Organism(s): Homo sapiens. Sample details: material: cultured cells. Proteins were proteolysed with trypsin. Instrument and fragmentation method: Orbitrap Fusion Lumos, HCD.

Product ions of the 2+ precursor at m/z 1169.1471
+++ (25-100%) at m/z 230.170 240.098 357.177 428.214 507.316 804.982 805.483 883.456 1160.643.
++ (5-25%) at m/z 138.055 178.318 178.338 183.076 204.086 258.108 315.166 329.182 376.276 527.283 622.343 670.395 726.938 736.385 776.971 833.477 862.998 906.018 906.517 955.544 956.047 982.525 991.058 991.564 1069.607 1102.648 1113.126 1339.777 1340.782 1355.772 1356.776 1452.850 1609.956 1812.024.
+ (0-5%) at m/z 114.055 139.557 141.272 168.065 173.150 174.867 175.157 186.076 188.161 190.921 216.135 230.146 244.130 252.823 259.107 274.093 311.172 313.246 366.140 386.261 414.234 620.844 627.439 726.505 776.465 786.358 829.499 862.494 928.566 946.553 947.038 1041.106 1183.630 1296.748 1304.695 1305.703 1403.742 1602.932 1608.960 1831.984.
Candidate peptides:
1) [Acetyl]-ASGVAVSDGVIK[TMT6plex]VFNDMK[TMT6plex] (0.99)
Calculated monoisotopic mass: 2336.2816 Da
Error: -0.8 ppm
Protein: Cofilin-1 (CFL1, P23528)
Protein positions: 2-19
Species: Homo sapiens
Precursor neutral mass: 2336.280 Da
Order not shown by the fragments: S2-G3
Assignments: 376.28 [y1]; 507.32 [y2]; 622.34 [y3]; 736.39 [y4]; 883.46 [y5]; 982.53 [y6]; 1339.78 [y7]; 1452.85 [y8]; 776.47 [y9(2+)]; 1608.96 [y10]; 804.98 [y10(2+)]; 862.49 [y11(2+)]; 906.02 [y12(2+)]; 955.54 [y13(2+)]; 991.06 [y14(2+)]; 114.06 [b1]; 258.11 [b3]; 357.18 [b4]; 428.21 [b5]; 527.28 [b6]; 786.36 [b9]; 1355.77 [b12]; 947.04 [y13-NH3(2+)]; 183.08 [b2-H2O]; 240.10 [b3-H2O]; 329.18 [a4]; 1160.64 [prec-NH3(2+)]; 244.13 [internal SGV]; 315.17 [internal SGVA]; 627.44 [internal GVIK[TMT6plex]]; 230.17 [whole tag]; 776.97 [y9(2+) M+1]; 805.48 [y10(2+) M+1]; 863.00 [y11(2+) M+1]; 956.05 [y13(2+) M+1]; 1340.78 [y7 M+1]; 1356.78 [b12 M+1]; 1609.96 [y10 M+1]